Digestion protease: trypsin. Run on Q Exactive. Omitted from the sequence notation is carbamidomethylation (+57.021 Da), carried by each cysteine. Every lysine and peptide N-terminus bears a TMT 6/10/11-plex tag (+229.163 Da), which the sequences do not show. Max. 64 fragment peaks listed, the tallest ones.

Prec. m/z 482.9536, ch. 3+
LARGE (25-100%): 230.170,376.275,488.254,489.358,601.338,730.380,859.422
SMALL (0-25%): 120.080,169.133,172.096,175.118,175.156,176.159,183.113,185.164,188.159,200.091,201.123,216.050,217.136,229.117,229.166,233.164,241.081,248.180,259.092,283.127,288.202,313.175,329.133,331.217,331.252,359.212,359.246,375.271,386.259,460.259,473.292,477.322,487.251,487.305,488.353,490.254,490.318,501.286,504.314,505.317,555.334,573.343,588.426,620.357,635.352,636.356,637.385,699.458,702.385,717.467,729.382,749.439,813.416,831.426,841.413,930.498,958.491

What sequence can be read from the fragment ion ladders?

Since the precursor at m/z 482.9536 has charge 3+, its neutral mass is 1445.839 Da.

y ladder as read from the C-terminus, with water plus a proton (19.018) as the base:
y1 376.275: +357.257 = K(+229.16)
y2 489.358: +113.083 = L/I
y3 588.426: +99.068 = V
y4 717.467: +129.041 = E
Subtracting the last y ion from MH+: 729.38 = an unassigned stretch

b ions, from the N-terminus, starting at a proton (1.007):
b1 359.212: +358.205 = E with the terminal +229.16
b2 488.254: +129.042 = E
b3 601.338: +113.084 = L/I
b4 730.380: +129.042 = E
b5 859.422: +129.042 = E
b6 958.491: +99.069 = V
Delta mass, final b ion to full peptide (MH+ minus water): 470.34 = possibly K(+229.16) + L/I

The spectrum is assigned to EELEEVIK, calculated mass 1445.838 Da. The masses do not tell L from I, so that choice is not read from the ladders.

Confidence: almost certain
Peaks accounted for:
ion	m/z
y1	376.275
b2	488.254
y2	489.358
b4	730.380
b3	601.338
whole tag	230.170
b5	859.422
b1	359.212
a2	460.259
a3	573.343
a4	702.385
a5	831.426
y3	588.426
a1	331.217
int EV-CO	201.123
int EE-H2O	241.081
y4	717.467
b6	958.491
y4-H2O	699.458
int EE	259.092
a6	930.498
int EV	229.117
b5-H2O	841.413